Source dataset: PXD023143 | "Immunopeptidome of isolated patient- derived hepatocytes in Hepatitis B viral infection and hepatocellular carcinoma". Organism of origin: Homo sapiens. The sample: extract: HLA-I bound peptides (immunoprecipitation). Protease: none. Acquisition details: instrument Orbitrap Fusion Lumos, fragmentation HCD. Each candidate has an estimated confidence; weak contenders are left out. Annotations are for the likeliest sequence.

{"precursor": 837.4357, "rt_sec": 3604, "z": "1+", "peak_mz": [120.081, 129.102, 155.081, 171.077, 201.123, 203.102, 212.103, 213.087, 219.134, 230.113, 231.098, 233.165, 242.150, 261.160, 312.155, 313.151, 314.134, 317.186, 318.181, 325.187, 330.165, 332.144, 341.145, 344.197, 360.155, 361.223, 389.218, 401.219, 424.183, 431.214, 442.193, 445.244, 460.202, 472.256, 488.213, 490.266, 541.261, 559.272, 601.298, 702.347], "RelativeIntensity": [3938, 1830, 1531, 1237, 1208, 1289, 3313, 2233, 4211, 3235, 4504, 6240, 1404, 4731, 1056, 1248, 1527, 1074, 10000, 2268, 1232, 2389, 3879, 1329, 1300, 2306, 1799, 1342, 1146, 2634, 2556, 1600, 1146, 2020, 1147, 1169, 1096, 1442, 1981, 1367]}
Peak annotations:
* 219.134 = y2
* 261.160 = b2
* 318.181 = b3
* 389.218 = b4
* 490.266 = b5
* 201.123 = y2-18
* 330.165 = y3-18
* 431.214 = y4-18
* 559.272 = y6-18
* 472.256 = b5-18
* 601.298 = b6-18
* 702.347 = b7-18
* 233.165 = a2
* 361.223 = a4
* 203.102 = int(TE-28)
* 212.103 = int(GAT-18)
* 213.087 = int(TE-18)
* 230.113 = int(GAT)
* 231.098 = int(TE)
* 242.150 = int(LGA)
* 314.134 = int(TET-18)
* 332.144 = int(TET)
* 120.081 = Imm-F
What it could be:
1. FLGATETV, 99%
Precursor mass error: +0.5 ppm
Protein: Solute carrier family 2, facilitated glucose transporter member 2 (SLC2A2, P11168)
Position in protein: 517-524
Protein's organism: Homo sapiens
Precursor neutral mass: 836.428 Da